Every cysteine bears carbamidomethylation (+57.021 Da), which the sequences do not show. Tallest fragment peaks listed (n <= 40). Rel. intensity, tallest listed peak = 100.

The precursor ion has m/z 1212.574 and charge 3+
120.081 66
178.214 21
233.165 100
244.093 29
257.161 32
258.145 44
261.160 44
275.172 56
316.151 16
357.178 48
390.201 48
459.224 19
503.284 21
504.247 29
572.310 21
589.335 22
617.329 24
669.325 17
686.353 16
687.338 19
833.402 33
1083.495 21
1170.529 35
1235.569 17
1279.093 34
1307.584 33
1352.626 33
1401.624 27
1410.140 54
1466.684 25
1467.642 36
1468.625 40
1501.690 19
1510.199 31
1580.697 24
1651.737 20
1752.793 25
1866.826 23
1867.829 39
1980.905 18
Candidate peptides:
  FLENLSIDFSNFDLLN[Deamidated]TALCHSSYSNELDQK	0.75
  FLENLSIDFSN[Deamidated]FDLLNTALCHSSYSNELDQK	0.15
The peaks do not settle the modification site.
Neutral mass: 3634.700 Da
Explained peaks (top candidate):
a2: 233.165
immonium F: 120.081
y2: 275.172
y24 2+: 1410.140
b3: 390.201
internal LEN: 357.178
b2: 261.160
y2-NH3: 258.145
y12 isotope: 1468.625
y16: 1867.829
y12: 1467.642
y10: 1170.529
y22 2+: 1279.093
y11: 1307.584
y7: 833.402
y23 2+: 1352.626
y2-H2O: 257.161
y26 2+: 1510.199
internal EN: 244.093
b4: 504.247
y24-NH3 2+: 1401.624
y15: 1752.793
y25 2+: 1466.684
y13: 1580.697
b5: 617.329
a5: 589.335
y4: 503.284
y9: 1083.495
y14: 1651.737
b6-NH3: 687.338
y26-NH3 2+: 1501.690
y17: 1980.905
y21 2+: 1235.569
b6-H2O: 686.353
internal SID: 316.151

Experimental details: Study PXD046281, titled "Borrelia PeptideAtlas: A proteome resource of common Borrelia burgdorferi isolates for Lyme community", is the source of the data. The sample was taken from Borreliella burgdorferi. Sample conditions: run type: fraction series; strain: B31-5A4; extract: total proteome, high pH reversed-phase fractionation; fraction: fraction 10.